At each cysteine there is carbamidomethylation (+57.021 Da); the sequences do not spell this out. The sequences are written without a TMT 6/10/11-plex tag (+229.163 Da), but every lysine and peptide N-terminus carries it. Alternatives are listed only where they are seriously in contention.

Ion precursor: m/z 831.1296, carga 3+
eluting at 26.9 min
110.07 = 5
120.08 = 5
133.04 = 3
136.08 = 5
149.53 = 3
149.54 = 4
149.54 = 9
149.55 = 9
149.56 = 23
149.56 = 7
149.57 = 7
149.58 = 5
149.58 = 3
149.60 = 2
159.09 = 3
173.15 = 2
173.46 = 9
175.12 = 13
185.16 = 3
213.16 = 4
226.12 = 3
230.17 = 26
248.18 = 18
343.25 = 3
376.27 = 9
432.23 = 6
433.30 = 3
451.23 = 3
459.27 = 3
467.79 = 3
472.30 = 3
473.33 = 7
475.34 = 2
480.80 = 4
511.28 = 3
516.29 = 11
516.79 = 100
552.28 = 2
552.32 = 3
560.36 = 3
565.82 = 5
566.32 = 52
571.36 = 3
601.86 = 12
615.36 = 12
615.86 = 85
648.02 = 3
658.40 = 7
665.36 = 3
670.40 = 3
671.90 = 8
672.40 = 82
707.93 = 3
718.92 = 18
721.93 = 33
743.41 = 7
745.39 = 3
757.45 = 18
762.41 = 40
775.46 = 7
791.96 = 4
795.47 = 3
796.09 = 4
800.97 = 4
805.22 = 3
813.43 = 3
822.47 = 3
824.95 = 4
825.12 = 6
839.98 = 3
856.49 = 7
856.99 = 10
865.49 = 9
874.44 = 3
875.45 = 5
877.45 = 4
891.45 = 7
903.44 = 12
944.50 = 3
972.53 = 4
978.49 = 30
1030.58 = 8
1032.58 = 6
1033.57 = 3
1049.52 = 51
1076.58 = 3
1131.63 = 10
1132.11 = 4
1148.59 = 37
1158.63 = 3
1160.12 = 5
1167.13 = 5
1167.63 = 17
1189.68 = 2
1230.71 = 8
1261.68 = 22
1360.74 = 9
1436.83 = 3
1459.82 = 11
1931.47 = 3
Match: SDKGADVVLVASEPLTFER (0.99)
Elemental formula: C105[13C]8H185N25[15N]2O35 | Intensity explained: 65% | Backbone bonds with an ion: 14 of 18 | Neutral mass: 2490.367 Da | Residues the ladder does not order: S1-D2, K3-A5, F17-E18
Assignments: 175.12 is y1+ +R | 451.23 is y3+ +FE | 226.12 is y3++ | 552.28 is y4+ +T | 665.36 is y5+ +L | 762.41 is y6+ +P | 891.45 is y7+ +E | 978.49 is y8+ +S | 1049.52 is y9+ +A | 1148.59 is y10+ +V | 1261.68 is y11+ +L | 1360.74 is y12+ +V | 1459.82 is y13+ +V | 1030.58 is y17++ | 432.23 is b2+ +SD | 459.27 is b5++ +KGA | 516.79 is b6++ +D | 566.32 is b7++ +V | 1230.71 is b8+ +V | 615.86 is b8++ | 672.40 is b9++ +L | 721.93 is b10++ +V | 757.45 is b11++ +A | 800.97 is b12++ +S | 865.49 is b13++ +E | 745.39 is y6-NH3+ | 791.96 is b12-H2O++ | 856.49 is b13-H2O++ | 825.12 is precursor-H2O+++ | 185.16 is VL-CO internal | 213.16 is VL internal | 120.08 is Imm-F | 230.17 is whole tag | 856.99 is b13-H2O++ isotope

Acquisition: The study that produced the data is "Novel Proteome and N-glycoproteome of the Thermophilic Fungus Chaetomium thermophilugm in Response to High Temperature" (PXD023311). The sample analysed here came from Thermochaetoides thermophila. The sample: strain: CGMCC 3.17990; material: mycelium; medium: CCM medium; time: 3 days growth; temperature: 30, 50 and 55 °C mixed in one TMT set; fraction: 16. The sample was digested using trypsin. Acquisition: HCD on Q Exactive Plus.